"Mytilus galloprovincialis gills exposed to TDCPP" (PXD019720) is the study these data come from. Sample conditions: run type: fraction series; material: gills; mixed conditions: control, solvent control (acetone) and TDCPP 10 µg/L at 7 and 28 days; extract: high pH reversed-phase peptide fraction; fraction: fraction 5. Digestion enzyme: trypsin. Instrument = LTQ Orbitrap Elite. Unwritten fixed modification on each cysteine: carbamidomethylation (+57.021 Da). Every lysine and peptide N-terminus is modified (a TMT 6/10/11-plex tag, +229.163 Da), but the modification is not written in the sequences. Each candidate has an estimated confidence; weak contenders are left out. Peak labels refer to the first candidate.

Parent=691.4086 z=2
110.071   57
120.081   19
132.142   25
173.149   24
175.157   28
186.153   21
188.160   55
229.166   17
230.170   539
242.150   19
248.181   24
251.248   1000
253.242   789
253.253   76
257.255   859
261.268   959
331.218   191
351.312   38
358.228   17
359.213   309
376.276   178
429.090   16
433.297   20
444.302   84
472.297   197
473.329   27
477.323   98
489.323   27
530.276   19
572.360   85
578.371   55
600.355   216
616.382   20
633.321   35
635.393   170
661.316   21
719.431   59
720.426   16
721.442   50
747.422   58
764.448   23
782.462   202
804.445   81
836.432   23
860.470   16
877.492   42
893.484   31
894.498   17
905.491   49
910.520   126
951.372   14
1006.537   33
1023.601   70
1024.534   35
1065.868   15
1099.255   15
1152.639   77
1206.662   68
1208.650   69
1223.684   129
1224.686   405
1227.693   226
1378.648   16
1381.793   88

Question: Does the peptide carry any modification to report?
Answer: No reportable modification.

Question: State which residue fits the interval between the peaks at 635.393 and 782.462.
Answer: A residue mass of 147.068, that of phenylalanine (F), matches the observed gap of 147.069.

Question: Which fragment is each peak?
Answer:
cleaved tag: 230.170
b1: 359.213
b3: 600.355
y5: 782.462
b2: 472.297
a1: 331.218
y1: 376.276
y4: 635.393
y6: 910.520
y2: 477.323
a3: 572.360
a2: 444.302
b5: 804.445
y7: 1023.601
a4: 719.431
b4: 747.422
y3: 578.371
b6: 905.491
a6: 877.492
b7: 1006.537
y5-18: 764.448
immonium F: 120.081

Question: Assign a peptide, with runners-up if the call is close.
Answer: ELQFGTTK
ID confidence: 0.99

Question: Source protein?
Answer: T-complex protein 1 subunit epsilon (MGAL_10B076912, A0A8B6BGH3), residues 361 to 368.